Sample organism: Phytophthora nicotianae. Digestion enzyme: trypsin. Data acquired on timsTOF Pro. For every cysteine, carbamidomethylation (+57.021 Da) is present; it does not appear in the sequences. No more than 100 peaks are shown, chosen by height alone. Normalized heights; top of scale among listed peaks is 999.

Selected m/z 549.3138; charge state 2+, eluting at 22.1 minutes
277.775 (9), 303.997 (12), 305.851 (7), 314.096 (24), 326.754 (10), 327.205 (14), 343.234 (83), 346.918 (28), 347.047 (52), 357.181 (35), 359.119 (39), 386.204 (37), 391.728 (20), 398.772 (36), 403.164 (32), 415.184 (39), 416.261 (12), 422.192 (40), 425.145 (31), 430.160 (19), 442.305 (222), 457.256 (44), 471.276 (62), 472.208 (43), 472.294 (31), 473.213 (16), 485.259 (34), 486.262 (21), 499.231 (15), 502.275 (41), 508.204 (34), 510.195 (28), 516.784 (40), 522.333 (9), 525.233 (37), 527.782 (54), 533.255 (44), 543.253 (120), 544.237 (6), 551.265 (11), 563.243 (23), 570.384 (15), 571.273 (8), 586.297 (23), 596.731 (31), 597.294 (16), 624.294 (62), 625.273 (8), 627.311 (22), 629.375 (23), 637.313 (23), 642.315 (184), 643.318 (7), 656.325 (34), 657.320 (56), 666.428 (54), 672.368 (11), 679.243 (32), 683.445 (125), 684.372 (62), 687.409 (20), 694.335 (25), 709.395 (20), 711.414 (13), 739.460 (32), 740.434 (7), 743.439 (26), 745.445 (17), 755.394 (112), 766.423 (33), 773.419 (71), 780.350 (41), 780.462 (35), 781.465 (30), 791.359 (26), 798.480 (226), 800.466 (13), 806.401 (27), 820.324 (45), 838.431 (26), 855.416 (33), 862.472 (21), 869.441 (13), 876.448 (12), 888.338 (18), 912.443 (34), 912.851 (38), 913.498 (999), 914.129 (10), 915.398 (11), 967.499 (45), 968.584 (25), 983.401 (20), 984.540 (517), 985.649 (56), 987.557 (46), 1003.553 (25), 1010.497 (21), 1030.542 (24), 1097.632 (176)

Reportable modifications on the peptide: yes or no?
None.

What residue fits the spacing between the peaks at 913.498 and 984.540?
Gap 71.042: alanine (A), residue mass 71.037.

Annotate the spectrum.
343.23: y3+
359.12: int. DDQ
415.18: b4+
430.16: int. ADDQ
442.31: y4+
457.26: y8++
472.21: int. DDQL
473.21: int. DDQL isotope
525.23: b5-H2O+
656.33: b6+
666.43: y6-NH3+
683.45: y6+
755.39: b7+
780.46: y7-H2O+
781.47: y7-H2O+ isotope
798.48: y7+
913.50: y8+
967.50: y9-NH3+
984.54: y9+

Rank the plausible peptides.
IADDQLVPVK - high, 99%